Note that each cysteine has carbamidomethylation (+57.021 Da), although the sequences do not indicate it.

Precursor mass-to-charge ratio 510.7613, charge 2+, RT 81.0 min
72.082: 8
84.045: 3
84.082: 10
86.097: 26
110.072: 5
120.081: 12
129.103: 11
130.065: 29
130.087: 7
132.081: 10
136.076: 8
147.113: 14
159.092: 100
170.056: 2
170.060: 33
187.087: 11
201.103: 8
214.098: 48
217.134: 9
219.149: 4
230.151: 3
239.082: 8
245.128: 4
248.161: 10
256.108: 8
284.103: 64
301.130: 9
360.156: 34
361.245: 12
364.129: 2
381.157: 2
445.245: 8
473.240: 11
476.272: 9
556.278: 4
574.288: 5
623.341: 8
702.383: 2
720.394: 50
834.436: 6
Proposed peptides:
#1 WNPFDLTK, 0.99
Calculated mass: 1019.5076 Da
Error: +0.4 ppm
Peak identities:
immonium W: 159.09
b2-NH3: 284.10
y6: 720.39
int. PFD: 360.16
immonium L/I: 86.10
y1: 147.11
immonium F: 120.08
y3: 361.25
y1-H2O: 129.10
int. PFDL: 473.24
immonium K-NH3: 84.08
y2: 248.16
y4: 476.27
b2: 301.13
int. PF-CO: 217.13
y5: 623.34
y1-NH3: 130.09
y7: 834.44
int. PFDLT: 574.29
int. PF: 245.13
y2-H2O: 230.15
y6-H2O: 702.38
b3-NH3: 381.16

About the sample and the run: Protein cleavage by trypsin. These spectra were measured on Q Exactive.